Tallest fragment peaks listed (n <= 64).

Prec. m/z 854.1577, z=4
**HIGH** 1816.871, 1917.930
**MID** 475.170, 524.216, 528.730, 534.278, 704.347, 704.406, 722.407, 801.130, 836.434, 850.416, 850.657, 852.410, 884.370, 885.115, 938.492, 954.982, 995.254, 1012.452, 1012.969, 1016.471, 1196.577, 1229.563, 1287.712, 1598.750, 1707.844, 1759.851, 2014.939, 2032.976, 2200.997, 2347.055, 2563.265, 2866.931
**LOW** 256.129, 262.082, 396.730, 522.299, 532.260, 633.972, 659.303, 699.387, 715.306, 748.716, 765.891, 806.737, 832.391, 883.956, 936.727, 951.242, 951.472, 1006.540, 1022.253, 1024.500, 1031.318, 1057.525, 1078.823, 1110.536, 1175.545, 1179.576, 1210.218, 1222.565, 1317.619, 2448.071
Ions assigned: 699.387: y6, 836.434: y7, 1006.540: y9, 1759.851: y15, 1816.871: y16, 1917.930: y17, 1016.471: y18 2+, 2347.055: y20, 522.299: b5, 722.407: b7, 938.492: b9, 534.278: b10 2+, 1196.577: b11, 2014.939: y18-NH3, 2200.997: y19-NH3, 1229.563: y21-H2O 2+, 704.406: b7-H2O, 524.216: internal-YTC[+57.0215]V
Best match: AHSILTVSEEEWNTGETYTC[+57.0215]VVAHEALPNR
Chance of being right: 90%
Alternative assignments: n/a
Chemical formula: C147H225N41O51S; Calculated monoisotopic mass: 3412.5994 Da; Backbone bonds with an ion: 12 of 29; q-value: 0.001; From protein: Immunoglobulin heavy constant mu (IGHM, P01871); Location: 394-423; Neutral mass: 3412.602 Da; Cleavage: one end was not made by the enzyme

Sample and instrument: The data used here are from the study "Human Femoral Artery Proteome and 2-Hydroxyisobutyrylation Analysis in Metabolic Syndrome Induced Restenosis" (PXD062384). Sample species: Homo sapiens. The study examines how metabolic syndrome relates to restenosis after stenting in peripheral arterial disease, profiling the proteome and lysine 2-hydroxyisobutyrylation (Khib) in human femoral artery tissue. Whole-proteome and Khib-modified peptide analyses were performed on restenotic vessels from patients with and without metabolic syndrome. Digest: trypsin. MS used: timsTOF Pro. The peak lists were processed by MaxQuant, which moves fragments of known charge to their 1+ m/z.